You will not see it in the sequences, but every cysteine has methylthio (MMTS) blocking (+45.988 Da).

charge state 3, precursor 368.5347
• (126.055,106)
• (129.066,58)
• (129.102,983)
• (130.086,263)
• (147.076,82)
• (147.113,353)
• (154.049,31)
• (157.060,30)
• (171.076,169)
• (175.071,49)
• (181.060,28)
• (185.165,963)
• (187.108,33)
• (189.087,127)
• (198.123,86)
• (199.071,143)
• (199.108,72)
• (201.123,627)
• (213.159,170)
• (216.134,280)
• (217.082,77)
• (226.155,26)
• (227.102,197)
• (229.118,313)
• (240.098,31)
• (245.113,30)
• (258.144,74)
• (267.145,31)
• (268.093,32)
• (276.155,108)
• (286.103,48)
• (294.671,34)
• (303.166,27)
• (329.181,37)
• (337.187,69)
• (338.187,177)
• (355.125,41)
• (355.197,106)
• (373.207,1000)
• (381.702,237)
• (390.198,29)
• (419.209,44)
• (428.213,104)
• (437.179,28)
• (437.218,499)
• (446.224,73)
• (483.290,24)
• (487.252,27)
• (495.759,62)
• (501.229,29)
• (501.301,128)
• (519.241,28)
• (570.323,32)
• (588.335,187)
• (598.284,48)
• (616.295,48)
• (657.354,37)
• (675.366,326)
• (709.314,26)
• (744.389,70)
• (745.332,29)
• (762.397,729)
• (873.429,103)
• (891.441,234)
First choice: LVESSSKPEK, probability 0.99
Chemical formula: C47H82N12O18; Theoretical neutral mass: 1102.5870 Da; Bonds covered: 9 of 9; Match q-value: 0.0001; Residues whose order the peaks leave open: none
Ion assignments: y3 (373.207), y1-H2O (129.102), a2 (185.165), y7 (762.397), int(VE-CO) (201.123), y8-H2O++ (437.218), y1 (147.113), y6 (675.366), int(VE) (229.118), int(SK) (216.134), y1-NH3 (130.086), y7++ (381.702), y8 (891.441), int(PE) (227.102), y5 (588.335), y6++ (338.187), b2 (213.159), int(ES-H2O) (199.071), y4 (501.301), int(ES-CO) (189.087), y2 (276.155), y3-H2O (355.197), y8-H2O (873.429), int(SK-H2O) (198.123), int(SS-CO) (147.076), int(ES) (217.082), y2-H2O (258.144), y8++ (446.224), int(PE-CO) (199.108), y7-H2O (744.389), y9++ (495.759), int(SS) (175.071), y6-H2O (657.354), y6-H2O++ (329.181), y5++ (294.671), y3++ (187.108), y5-H2O (570.323), int(SS-H2O) (157.060), int(SSSK) (390.198), int(SSK) (303.166), int(KP) (226.155), y4-H2O (483.290)

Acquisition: The sample analysed here came from Marchantia polymorpha. enzyme=trypsin. Spectra from Orbitrap Exploris 480, fragmentation method HCD.